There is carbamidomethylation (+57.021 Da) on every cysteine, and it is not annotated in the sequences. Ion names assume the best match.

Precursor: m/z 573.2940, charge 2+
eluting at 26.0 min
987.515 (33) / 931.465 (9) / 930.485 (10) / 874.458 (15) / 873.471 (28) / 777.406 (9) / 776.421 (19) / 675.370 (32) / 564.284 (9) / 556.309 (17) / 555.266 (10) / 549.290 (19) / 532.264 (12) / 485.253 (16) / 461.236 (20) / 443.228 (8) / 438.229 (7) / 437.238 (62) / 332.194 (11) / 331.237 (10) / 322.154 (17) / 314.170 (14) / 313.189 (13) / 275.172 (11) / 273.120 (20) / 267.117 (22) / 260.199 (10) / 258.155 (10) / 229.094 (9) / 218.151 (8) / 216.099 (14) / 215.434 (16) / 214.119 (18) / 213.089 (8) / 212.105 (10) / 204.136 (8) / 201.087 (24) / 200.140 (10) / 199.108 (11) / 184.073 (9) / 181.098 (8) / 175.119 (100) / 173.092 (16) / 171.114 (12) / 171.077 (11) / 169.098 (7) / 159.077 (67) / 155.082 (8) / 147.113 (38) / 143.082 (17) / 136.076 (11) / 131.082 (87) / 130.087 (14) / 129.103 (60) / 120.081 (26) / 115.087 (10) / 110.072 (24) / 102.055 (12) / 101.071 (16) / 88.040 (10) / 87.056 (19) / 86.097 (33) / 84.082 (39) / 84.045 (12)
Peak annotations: {"immonium E-H2O": 84.05, "immonium K-NH3": 84.08, "immonium L/I": 86.10, "immonium N": 87.06, "immonium E": 102.06, "y1-H2O+": 129.10, "y1-NH3+": 130.09, "a2+": 131.08, "y1+": 147.11, "int(GP)": 155.08, "b2+": 159.08, "int(PT-CO)": 171.11, "int(PT-H2O)": 181.10, "int(PT)": 199.11, "y2-H2O+": 200.14, "int(GGP)": 212.11, "b3+": 216.10, "y2+": 218.15, "b4+": 273.12, "y3+": 332.19, "y8++": 437.24, "y4-H2O+": 443.23, "y4+": 461.24, "y10-H2O++": 485.25, "y5-H2O+": 556.31, "precursor-H2O++": 564.28, "y6+": 675.37, "y7+": 776.42, "y8+": 873.47, "y9+": 930.49, "y10+": 987.52}
Top candidate: SAGGPTTIENAK (near certain)
Modified residues: none
Formula: C47H80N14O19
Calculated monoisotopic mass: 1144.5724 Da
Explained intensity: 59%
Cleavages seen: 9 of 11
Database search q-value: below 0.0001
Protein match: T-complex protein 1 subunit delta (Esi_0147_0083, D7FKS7)
Species: Ectocarpus siliculosus
Measured neutral mass: 1144.573 Da
Order not fixed by the main ion series: S1-A2, T7-I8

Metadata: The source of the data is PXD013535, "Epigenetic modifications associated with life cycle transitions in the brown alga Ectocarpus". Sample species: Ectocarpus siliculosus. Recorded for this sample: strain: Ec32; material: histones from isolated nuclei; extract: acid-extracted histones, SDS-PAGE gel band, protease digest. The sample was digested using trypsin. Fragmentation: HCD; instrument: Q Exactive HF-X.